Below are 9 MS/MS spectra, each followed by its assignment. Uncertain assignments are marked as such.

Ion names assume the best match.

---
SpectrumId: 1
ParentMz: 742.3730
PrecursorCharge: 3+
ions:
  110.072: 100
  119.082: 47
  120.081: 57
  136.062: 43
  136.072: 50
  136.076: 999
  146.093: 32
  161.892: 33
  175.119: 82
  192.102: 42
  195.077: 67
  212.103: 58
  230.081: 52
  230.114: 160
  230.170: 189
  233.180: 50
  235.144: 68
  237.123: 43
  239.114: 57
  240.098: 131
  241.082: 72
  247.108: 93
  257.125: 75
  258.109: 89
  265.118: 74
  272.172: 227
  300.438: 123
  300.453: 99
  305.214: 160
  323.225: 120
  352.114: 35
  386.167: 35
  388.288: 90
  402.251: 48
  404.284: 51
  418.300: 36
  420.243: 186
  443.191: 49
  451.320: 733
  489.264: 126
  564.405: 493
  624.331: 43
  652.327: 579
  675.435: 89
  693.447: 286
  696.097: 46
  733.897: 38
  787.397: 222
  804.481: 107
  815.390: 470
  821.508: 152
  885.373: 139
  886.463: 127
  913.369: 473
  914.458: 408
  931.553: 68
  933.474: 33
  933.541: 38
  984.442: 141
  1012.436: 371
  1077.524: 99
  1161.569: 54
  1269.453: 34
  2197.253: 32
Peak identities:
m/z 451.320: y1
m/z 564.405: y2
m/z 693.447: y3
m/z 821.508: y4
m/z 420.243: b1
m/z 913.369: b4
m/z 1012.436: b5
m/z 675.435: y3-H2O
m/z 804.481: y4-NH3
m/z 402.251: y4-H2O++
m/z 931.553: y5-H2O
m/z 489.264: b2-H3PO4
m/z 652.327: b3-H3PO4
m/z 815.390: b4-H3PO4
m/z 914.458: b5-H3PO4
m/z 1077.524: b6-H3PO4
m/z 885.373: a4
m/z 984.442: a5
m/z 212.103: internal-TQ-H2O
m/z 230.114: internal-TQ
m/z 237.123: internal-YT-CO
m/z 240.098: internal-QE-H2O
m/z 247.108: internal-YT-H2O
m/z 257.125: internal-QQ
m/z 258.109: internal-QE
m/z 265.118: internal-YT
m/z 386.167: internal-QQE
m/z 136.076: immonium Y
m/z 305.214: tag ion
Putative peptide: (tmtpro)-DS(ph)YYVYTQQELK(tmtpro) [confident]
Precursor mass error: +1.0 ppm | Matched intensity: 73% | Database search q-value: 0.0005

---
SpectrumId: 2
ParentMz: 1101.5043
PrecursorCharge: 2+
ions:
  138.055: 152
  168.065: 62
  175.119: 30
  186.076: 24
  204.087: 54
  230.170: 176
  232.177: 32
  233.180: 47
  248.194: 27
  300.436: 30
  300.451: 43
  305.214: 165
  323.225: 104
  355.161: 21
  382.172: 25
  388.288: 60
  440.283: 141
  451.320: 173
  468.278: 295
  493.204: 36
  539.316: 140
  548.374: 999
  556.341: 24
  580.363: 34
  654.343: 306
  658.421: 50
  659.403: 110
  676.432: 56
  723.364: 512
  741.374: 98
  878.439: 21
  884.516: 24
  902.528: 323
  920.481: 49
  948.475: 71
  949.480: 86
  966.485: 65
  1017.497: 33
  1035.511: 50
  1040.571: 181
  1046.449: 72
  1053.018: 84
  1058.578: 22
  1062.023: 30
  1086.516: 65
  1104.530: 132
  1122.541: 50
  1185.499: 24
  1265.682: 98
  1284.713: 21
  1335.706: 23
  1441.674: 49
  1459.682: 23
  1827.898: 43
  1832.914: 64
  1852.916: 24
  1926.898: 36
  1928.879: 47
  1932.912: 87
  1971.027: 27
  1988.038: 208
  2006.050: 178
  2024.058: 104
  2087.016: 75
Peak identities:
m/z 451.320: y1
m/z 548.374: y2
m/z 676.432: y3
m/z 902.528: y5
m/z 468.278: b1
m/z 539.316: b2
m/z 654.343: b3
m/z 1046.449: b7
m/z 658.421: y3-H2O
m/z 659.403: y3-NH3
m/z 884.516: y5-H2O
m/z 1058.578: y7-H3PO4
m/z 723.364: b4-H3PO4
m/z 948.475: b7-H3PO4
m/z 1035.511: b8-H3PO4
m/z 440.283: a1
m/z 355.161: internal-PEQ
m/z 305.214: tag ion
Putative peptide: (tmtpro)-YADS(ph)PGASS(ph)PEQPK(tmtpro) [probable]
Precursor mass error: +0.0 ppm | Matched intensity: 54%

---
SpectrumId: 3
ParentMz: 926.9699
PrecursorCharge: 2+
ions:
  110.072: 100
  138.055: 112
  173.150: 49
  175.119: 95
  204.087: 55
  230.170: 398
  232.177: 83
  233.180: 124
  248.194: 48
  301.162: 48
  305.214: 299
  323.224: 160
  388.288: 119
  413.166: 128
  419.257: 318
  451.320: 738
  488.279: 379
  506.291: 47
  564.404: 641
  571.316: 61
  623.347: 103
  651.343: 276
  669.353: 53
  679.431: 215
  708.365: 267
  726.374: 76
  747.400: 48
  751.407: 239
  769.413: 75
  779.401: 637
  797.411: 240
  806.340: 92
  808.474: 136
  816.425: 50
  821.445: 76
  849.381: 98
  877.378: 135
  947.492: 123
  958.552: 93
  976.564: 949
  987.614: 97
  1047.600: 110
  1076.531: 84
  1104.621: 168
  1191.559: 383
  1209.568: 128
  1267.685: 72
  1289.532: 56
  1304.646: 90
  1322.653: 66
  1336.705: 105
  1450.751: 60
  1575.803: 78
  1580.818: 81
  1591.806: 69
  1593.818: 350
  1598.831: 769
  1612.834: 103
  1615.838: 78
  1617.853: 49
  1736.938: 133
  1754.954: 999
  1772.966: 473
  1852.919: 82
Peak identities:
m/z 451.320: y1
m/z 564.404: y2
m/z 679.431: y3
m/z 808.474: y4
m/z 976.564: y6
m/z 1047.600: y7
m/z 1104.621: y8
m/z 1267.685: y9
m/z 419.257: b1
m/z 806.340: b4
m/z 877.378: b5
m/z 1289.532: b9
m/z 958.552: y6-H2O
m/z 1336.705: y10-H3PO4
m/z 488.279: b2-H3PO4
m/z 651.343: b3-H3PO4
m/z 708.365: b4-H3PO4
m/z 779.401: b5-H3PO4
m/z 947.492: b7-H3PO4
m/z 1076.531: b8-H3PO4
m/z 1191.559: b9-H3PO4
m/z 1304.646: b10-H3PO4
m/z 849.381: a5
m/z 413.166: internal-PAED
m/z 305.214: tag ion
Putative peptide: (tmtpro)-NS(ph)YGAPAEDIK(tmtpro) [confident]
Precursor mass error: -0.7 ppm | Matched intensity: 52% | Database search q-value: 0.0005

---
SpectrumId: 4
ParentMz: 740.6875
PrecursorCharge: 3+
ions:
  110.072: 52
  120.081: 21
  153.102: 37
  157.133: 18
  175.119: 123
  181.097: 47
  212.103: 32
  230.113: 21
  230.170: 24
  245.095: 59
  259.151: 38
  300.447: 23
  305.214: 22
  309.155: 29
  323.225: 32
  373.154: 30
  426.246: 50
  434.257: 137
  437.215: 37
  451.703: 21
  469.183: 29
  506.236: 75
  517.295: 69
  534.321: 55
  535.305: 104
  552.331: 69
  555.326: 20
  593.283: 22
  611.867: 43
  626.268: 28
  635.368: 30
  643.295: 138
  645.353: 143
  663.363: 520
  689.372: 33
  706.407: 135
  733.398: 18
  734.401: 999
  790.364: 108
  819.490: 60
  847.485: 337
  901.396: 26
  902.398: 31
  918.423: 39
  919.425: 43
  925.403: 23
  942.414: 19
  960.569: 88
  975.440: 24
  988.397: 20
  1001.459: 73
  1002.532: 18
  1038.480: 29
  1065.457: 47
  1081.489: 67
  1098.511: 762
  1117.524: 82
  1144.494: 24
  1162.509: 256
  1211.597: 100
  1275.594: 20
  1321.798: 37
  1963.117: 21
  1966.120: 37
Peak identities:
m/z 175.119: y1
m/z 437.215: y3
m/z 434.257: b1
m/z 535.305: b2
m/z 663.363: b3
m/z 734.401: b4
m/z 847.485: b5
m/z 960.569: b6
m/z 506.236: y4-H3PO4
m/z 643.295: y5-H3PO4
m/z 790.364: y6-H3PO4
m/z 918.423: y7-H3PO4
m/z 1065.457: y8-H3PO4
m/z 1162.509: y9-H3PO4
m/z 1275.594: y10-H3PO4
m/z 517.295: b2-H2O
m/z 645.353: b3-H2O
m/z 635.368: a3
m/z 706.407: a4
m/z 819.490: a5
m/z 212.103: internal-TQ-H2O
m/z 230.113: internal-TQ
m/z 245.095: internal-PM(ox)
m/z 373.154: internal-PM(ox)Q
m/z 110.072: immonium H
m/z 120.081: immonium F
m/z 305.214: tag ion
m/z 919.425: y7-H3PO4 13C
Putative peptide: (tmtpro)-ETQAILPM(ox)QFHS(ph)FDR [confident]
Precursor mass error: -0.0 ppm | Matched intensity: 65% | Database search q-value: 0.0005

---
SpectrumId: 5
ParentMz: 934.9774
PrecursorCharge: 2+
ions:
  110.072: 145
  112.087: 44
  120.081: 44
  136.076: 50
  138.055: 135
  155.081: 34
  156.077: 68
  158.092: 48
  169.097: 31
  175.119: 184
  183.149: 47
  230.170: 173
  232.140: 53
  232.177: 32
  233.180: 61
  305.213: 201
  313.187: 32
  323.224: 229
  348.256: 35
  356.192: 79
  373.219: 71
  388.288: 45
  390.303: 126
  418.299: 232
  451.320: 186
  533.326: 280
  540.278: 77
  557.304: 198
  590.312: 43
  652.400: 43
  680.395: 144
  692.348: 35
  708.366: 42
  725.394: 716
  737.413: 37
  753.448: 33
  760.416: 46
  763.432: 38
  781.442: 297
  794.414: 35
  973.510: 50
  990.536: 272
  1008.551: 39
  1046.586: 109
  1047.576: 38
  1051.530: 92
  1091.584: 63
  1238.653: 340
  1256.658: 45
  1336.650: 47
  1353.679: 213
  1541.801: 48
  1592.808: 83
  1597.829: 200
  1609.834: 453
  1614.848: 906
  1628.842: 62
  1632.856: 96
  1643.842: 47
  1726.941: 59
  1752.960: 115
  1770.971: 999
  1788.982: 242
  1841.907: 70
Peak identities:
m/z 175.119: y1
m/z 373.219: y3
m/z 557.304: y5
m/z 725.394: y7
m/z 418.299: b1
m/z 533.326: b2
m/z 680.395: b3
m/z 781.442: b4
m/z 158.092: y1-NH3
m/z 356.192: y3-NH3
m/z 540.278: y5-NH3
m/z 708.366: y7-NH3
m/z 794.414: y8-H3PO4
m/z 990.536: y10-H3PO4
m/z 1091.584: y11-H3PO4
m/z 1238.653: y12-H3PO4
m/z 1353.679: y13-H3PO4
m/z 763.432: b4-H2O
m/z 1046.586: b7-H3PO4
m/z 390.303: a1
m/z 652.400: a3
m/z 753.448: a4
m/z 169.097: internal-PA
m/z 112.087: immonium R-NH3
m/z 120.081: immonium F
m/z 305.213: tag ion
Putative peptide: (tmtpro)-IDFTPVS(ph)PAPSPTR [confident]
Precursor mass error: -0.2 ppm | Matched intensity: 43% | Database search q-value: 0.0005

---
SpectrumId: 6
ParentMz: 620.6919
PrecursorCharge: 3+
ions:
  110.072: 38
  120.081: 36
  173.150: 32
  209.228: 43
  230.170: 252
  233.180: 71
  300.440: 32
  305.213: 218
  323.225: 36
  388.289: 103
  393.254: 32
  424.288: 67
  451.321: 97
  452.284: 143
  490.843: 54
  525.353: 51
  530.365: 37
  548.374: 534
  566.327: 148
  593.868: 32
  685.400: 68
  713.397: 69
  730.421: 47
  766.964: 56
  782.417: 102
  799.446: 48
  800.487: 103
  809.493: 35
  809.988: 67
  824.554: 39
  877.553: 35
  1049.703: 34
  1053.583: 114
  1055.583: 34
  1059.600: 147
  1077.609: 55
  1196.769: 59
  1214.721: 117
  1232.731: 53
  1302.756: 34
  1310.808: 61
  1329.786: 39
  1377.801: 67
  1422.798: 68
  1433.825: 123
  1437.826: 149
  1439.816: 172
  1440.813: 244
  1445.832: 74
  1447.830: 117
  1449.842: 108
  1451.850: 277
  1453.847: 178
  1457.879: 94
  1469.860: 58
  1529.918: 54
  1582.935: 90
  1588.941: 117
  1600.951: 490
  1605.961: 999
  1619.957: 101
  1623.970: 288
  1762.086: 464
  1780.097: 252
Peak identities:
m/z 451.321: y1
m/z 548.374: y2
m/z 490.843: y3++
m/z 452.284: b1
m/z 566.327: b2
m/z 713.397: b3
m/z 530.365: y2-H2O
m/z 1049.703: y4-H3PO4
m/z 525.353: y4-H3PO4++
m/z 1196.769: y5-H3PO4
m/z 1310.808: y6-H3PO4
m/z 782.417: b4-H3PO4
m/z 1214.721: b5-H3PO4
m/z 424.288: a1
m/z 685.400: a3
m/z 120.081: immonium F
m/z 305.213: tag ion
Putative peptide: (tmtpro)-FNFS(ph)K(tmtpro)PK(tmtpro) [confident]
Precursor mass error: +0.6 ppm | Matched intensity: 24% | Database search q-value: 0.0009

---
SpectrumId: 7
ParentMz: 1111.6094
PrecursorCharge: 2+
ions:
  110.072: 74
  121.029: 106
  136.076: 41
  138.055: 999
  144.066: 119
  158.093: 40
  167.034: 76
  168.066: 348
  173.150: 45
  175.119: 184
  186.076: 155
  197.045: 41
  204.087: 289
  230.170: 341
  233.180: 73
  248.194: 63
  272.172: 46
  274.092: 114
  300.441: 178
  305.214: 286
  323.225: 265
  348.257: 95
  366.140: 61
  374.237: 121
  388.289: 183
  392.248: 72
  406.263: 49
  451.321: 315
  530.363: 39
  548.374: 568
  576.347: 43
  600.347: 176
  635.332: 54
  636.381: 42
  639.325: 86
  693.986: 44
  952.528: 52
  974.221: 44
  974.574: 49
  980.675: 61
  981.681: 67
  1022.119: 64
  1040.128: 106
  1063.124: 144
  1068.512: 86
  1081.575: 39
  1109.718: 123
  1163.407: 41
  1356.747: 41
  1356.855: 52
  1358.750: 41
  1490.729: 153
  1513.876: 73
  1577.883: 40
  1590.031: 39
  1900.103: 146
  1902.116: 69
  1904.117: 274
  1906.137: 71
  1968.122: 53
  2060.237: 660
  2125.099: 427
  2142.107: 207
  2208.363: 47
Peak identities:
m/z 451.321: y1
m/z 548.374: y2
m/z 980.675: y3
m/z 1109.718: y4
m/z 530.363: y2-H2O
m/z 305.214: tag ion
m/z 981.681: y3 13C
Putative peptide: (tmtpro)-S(ph)M(ox)FTFVEK(tmtpro)PK(tmtpro) [possible] / (tmtpro)-SM(ox)FT(ph)FVEK(tmtpro)PK(tmtpro) [unlikely]
The fragments leave the site open.

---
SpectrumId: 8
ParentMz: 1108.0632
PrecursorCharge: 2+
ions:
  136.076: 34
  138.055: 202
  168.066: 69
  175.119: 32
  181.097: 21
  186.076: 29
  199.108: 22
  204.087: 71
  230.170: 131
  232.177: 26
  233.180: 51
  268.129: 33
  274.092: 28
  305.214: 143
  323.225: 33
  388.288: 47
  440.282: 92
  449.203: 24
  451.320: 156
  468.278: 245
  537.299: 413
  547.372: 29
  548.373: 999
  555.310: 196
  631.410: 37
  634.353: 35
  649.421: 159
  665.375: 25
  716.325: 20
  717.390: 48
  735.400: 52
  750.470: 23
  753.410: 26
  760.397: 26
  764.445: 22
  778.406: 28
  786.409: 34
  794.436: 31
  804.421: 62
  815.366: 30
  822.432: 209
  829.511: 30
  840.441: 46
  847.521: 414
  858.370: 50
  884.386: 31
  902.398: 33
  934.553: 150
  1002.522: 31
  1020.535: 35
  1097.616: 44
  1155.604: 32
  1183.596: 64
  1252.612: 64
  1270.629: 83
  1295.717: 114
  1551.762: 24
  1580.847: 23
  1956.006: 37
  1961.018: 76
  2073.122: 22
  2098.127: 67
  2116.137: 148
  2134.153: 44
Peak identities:
m/z 451.320: y1
m/z 548.373: y2
m/z 649.421: y3
m/z 750.470: y4
m/z 847.521: y5
m/z 934.553: y6
m/z 1097.616: y7
m/z 1295.717: y9
m/z 1580.847: y12
m/z 468.278: b1
m/z 631.410: y3-H2O
m/z 829.511: y5-H2O
m/z 537.299: b2-H3PO4
m/z 634.353: b3-H3PO4
m/z 735.400: b4-H3PO4
m/z 815.366: b4-H2O
m/z 822.432: b5-H3PO4
m/z 902.398: b5-H2O
m/z 1020.535: b7-H3PO4
m/z 1183.596: b8-H3PO4
m/z 1270.629: b9-H3PO4
m/z 440.282: a1
m/z 181.097: internal-PT-H2O
m/z 199.108: internal-PT
m/z 449.203: internal-SPTY
m/z 136.076: immonium Y
m/z 305.214: tag ion
Putative peptide: (tmtpro)-YS(ph)PTSPTYSPTTPK(tmtpro) [possible] / (tmtpro)-YSPTS(ph)PTYSPTTPK(tmtpro) [possible]
The fragments leave the site open.

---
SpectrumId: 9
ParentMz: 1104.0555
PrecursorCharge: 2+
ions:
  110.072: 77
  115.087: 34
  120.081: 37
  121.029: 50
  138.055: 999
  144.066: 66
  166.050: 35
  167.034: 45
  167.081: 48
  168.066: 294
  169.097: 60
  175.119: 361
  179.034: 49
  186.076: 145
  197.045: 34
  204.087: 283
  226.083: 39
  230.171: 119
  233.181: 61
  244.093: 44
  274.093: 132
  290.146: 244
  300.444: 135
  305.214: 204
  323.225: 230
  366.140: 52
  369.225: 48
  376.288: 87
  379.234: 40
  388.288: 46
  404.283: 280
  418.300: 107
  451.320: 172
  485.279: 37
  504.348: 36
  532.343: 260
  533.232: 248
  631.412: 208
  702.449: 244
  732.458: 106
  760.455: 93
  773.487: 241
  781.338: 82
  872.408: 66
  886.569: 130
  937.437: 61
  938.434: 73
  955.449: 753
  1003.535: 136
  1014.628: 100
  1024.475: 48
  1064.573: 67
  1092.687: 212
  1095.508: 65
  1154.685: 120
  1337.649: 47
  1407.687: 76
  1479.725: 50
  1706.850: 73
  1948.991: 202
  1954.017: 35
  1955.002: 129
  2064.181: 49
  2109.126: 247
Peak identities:
m/z 175.119: y1
m/z 290.146: y2
m/z 533.232: y4
m/z 955.449: y8
m/z 404.283: b1
m/z 532.343: b2
m/z 631.412: b3
m/z 702.449: b4
m/z 773.487: b5
m/z 886.569: b6
m/z 1014.628: b7
m/z 937.437: y8-H2O
m/z 1024.475: y9-H3PO4
m/z 1095.508: y10-H3PO4
m/z 1407.687: y13-H3PO4
m/z 1154.685: b9-H3PO4
m/z 376.288: a1
m/z 504.348: a2
m/z 244.093: internal-DQ
m/z 305.214: tag ion
m/z 938.434: y8-H2O 13C
Putative peptide: (tmtpro)-VQVAALQAS(ph)PPLDQDDR [confident]
Precursor mass error: +0.4 ppm | Matched intensity: 43% | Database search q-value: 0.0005

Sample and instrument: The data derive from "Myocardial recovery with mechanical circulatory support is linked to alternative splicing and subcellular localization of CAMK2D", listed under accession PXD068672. The biological material was derived from Homo sapiens. SP3 digestion with Lys-C/trypsin, serial TiO2 then Fe-NTA phosphopeptide enrichment, TMTpro labelling, high-pH reversed-phase fractionation into 12 fractions, nanoLC C18 on Q Exactive HF-X, MS2 by HCD. The proteins were cleaved with trypsin. The instrument in this experiment was Q Exactive HF-X. Multiply charged fragments may be listed at their singly charged m/z, since the data were charge-deconvoluted.